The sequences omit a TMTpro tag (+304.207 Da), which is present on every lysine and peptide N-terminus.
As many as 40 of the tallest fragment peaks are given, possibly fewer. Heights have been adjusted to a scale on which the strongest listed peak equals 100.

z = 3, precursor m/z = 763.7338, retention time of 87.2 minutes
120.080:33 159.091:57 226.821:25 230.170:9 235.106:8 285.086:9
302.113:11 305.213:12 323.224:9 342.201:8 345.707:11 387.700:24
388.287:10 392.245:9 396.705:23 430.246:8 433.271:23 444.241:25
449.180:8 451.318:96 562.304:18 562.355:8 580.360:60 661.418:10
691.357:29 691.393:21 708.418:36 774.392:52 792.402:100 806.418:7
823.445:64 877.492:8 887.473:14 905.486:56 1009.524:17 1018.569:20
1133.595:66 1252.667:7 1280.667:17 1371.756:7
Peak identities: 451.318 = y(1) +K, 580.360 = y(2) +E, 708.418 = y(3) +Q, 823.445 = y(4) +D, 1009.524 = y(5) +W, 433.271 = b(1) +Q, 691.357 = b(3) +EE, 792.402 = b(4) +T, 905.486 = b(5) +I, 1018.569 = b(6) +L, 1133.595 = b(7) +D, 1280.667 = b(8) +F, 562.355 = y(2)-H2O, 691.393 = y(3)-NH3, 345.707 = y(3)-H2O^2, 806.418 = y(4)-NH3, 774.392 = b(4)-H2O, 887.473 = b(5)-H2O, 877.492 = a(5), 1252.667 = a(8), 302.113 = internal WD, 342.201 = internal ILD, 449.180 = internal DFW, 120.080 = immonium F, 159.091 = immonium W, 305.213 = intact tag
Interpretation: QEETILDFWDQEK
Confidence: confident, 99%
Modifications: only the fixed ones | Molecular formula: C91[13C]14H159N19[15N]4O33 | Calculated mass: 2288.1822 Da | Share of listed intensity explained: 81% | Bonds covered: 11 of 12 | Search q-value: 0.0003 | Taxon: Bdellovibrio bacteriovorus | Measured neutral mass: 2288.180 Da | Residues whose order the peaks leave open: none

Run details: Biological source: Bdellovibrio bacteriovorus HD100. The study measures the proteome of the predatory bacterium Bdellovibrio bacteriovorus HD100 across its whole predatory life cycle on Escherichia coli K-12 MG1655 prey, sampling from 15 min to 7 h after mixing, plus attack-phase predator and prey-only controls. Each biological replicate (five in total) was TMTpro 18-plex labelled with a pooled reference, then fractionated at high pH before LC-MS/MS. The sample: strain: HD100 and K-12 MG1655; material: cell pellet; genotype: wild type; medium: Ca/HEPES buffer. The peptides come from proteins digested with trypsin. For these measurements the instrument was Orbitrap Fusion Lumos.